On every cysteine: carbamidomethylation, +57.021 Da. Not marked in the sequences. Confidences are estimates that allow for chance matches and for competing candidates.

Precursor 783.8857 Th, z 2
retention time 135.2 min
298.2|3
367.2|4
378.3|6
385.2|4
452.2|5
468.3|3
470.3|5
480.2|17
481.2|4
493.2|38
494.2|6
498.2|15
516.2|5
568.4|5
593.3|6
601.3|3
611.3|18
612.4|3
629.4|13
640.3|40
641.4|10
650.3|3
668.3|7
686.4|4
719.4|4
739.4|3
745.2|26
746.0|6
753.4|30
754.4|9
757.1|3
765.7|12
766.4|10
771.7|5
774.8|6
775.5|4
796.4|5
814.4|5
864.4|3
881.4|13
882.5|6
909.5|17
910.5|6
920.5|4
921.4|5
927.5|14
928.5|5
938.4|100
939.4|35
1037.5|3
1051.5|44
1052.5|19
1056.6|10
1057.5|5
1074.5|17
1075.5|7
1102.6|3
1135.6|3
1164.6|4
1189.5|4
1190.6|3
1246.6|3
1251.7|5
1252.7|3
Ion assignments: b3-H2O+ (298.2), y4+ (378.3), b4-H2O+ (385.2), y5+ (493.2), y5+ 13C (494.2), b5-H2O+ (498.2), b5+ (516.2), a6+ (601.3), b6-H2O+ (611.3), b6-H2O+ 13C (612.4), b6+ (629.4), y6+ (640.3), y6+ 13C (641.4), b7-H2O+ (668.3), b7+ (686.4), y14++ (719.4), y7+ (753.4), y7+ 13C (754.4), b8-H2O+ (796.4), b8+ (814.4), y8-NH3+ (864.4), y8+ (881.4), y8+ 13C (882.5), b9-H2O+ (909.5), y9-H2O+ (920.5), y9-NH3+ (921.4), b9+ (927.5), b9+ 13C (928.5), y9+ (938.4), y9+ 13C (939.4), y10+ (1051.5), y10+ 13C (1052.5), b10-H2O+ (1056.6), b10+ (1074.5), b10+ 13C (1075.5), y11+ (1164.6), b11+ (1189.5), b11+ 13C (1190.6), b12+ (1246.6), y12+ (1251.7), y12+ 13C (1252.7)
Best match: EGESLLGQIFN[+0.9840]GSSK - 99%
Formula: C67H107N17O26
Precursor error: -0.3 ppm
Backbone bonds with an ion: 11 of 14
Precursor neutral mass: 1565.757 Da
Residues the ladder does not order: G2-E3, S13-K15

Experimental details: The sample is from Magallana gigas. The peptides result from digestion with trypsin. Fragmentation was done with CID. Fragments were measured at unit resolution, so match them within 0.5 m/z.